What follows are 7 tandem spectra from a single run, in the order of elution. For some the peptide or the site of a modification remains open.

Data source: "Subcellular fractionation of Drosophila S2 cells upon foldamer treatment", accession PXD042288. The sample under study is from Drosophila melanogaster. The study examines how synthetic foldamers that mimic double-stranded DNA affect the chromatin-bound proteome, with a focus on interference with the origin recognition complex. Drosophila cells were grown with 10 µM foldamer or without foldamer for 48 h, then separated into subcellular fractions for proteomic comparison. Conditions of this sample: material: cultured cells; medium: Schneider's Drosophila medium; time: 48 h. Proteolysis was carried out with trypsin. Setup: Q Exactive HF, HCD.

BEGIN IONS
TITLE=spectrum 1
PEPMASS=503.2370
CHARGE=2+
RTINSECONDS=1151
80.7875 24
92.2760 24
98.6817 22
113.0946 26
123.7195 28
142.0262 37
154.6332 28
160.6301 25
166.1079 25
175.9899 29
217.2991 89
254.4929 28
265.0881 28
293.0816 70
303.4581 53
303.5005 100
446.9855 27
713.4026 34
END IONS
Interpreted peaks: -
Suggested sequence: unknown

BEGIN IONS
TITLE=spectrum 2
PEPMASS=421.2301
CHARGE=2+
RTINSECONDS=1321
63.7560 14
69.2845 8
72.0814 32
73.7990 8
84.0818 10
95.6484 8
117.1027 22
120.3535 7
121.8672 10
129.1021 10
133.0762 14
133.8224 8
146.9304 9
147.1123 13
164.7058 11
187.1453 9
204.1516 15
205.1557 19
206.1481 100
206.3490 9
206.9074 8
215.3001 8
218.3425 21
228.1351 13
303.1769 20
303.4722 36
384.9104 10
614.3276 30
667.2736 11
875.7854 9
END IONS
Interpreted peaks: -
Suggested sequence: none found

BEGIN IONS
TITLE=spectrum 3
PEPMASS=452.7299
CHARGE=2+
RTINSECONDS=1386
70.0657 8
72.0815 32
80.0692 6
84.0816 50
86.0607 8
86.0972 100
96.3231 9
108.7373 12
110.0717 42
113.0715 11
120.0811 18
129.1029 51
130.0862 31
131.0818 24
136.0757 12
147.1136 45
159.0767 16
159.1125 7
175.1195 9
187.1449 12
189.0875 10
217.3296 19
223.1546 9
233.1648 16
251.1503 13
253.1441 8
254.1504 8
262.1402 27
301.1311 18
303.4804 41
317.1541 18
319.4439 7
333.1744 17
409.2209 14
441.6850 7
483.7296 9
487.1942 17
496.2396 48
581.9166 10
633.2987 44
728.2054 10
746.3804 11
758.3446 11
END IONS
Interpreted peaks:
| m/z | ion |
|---|---|
| 147.11 | y1 |
| 633.30 | y5 |
| 317.15 | y5^2+ |
| 746.38 | y6 |
| 159.08 | b2 |
| 758.34 | b7 |
| 129.10 | y1-H2O |
| 130.09 | y1-NH3 |
| 254.15 | b3-H2O |
| 131.08 | a2 |
| 487.19 | internal YDAH |
| 84.08 | K-NH3 immonium |
| 86.10 | L/I immonium |
| 110.07 | H immonium |
| 136.08 | Y immonium |
Suggested sequence: ASIYDAHK - 0.30

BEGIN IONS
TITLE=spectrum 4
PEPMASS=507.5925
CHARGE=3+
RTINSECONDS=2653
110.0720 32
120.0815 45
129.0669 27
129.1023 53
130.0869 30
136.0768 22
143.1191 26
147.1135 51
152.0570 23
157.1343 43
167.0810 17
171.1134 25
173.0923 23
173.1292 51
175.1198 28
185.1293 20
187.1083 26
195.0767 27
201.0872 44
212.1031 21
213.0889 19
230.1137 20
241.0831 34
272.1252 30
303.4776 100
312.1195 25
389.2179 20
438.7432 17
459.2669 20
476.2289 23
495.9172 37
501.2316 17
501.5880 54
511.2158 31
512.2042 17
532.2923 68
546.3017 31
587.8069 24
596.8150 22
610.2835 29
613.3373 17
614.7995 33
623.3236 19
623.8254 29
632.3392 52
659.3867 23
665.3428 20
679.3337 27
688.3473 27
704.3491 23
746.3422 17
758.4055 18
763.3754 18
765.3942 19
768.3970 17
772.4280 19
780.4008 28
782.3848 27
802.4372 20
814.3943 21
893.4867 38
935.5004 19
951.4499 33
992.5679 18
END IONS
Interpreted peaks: -
Suggested sequence: no confident match

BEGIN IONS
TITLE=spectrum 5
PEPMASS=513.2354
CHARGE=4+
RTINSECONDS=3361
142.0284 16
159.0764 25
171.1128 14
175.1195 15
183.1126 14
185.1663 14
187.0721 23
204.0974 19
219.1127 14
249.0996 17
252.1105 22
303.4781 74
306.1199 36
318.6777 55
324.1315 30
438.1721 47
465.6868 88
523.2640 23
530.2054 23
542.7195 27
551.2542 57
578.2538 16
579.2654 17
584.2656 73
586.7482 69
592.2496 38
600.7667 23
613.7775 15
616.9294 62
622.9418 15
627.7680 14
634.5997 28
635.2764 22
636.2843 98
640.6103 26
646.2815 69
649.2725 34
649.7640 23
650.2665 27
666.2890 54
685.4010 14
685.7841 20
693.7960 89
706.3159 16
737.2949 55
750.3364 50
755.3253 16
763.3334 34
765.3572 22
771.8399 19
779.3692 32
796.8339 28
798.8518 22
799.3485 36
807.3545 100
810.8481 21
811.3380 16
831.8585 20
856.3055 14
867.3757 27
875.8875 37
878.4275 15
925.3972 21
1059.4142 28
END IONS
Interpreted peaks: -
Suggested sequence: not identified

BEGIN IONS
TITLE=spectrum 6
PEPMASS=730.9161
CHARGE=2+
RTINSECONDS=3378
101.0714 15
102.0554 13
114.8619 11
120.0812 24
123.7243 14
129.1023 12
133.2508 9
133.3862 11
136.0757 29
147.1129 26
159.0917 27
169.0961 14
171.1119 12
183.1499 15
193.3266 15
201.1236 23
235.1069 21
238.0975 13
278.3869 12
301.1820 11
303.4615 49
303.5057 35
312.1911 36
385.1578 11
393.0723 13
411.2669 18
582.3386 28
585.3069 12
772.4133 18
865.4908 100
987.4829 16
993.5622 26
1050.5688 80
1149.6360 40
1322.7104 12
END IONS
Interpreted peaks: -
Suggested sequence: no peptide assigned

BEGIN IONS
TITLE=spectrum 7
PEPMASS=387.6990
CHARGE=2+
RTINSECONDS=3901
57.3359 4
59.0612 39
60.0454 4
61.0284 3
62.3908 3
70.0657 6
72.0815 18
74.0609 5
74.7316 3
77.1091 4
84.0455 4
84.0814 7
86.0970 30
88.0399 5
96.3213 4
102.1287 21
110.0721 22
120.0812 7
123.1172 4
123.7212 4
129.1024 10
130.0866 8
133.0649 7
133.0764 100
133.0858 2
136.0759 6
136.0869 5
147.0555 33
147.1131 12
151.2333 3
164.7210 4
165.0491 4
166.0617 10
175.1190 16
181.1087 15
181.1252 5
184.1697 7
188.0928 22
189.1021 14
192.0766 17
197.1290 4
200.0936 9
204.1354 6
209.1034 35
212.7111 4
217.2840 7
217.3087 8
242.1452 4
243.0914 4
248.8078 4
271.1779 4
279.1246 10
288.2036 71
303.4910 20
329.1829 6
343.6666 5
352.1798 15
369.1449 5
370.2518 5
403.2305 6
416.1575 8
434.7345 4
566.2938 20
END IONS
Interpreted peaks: -
Suggested sequence: not identified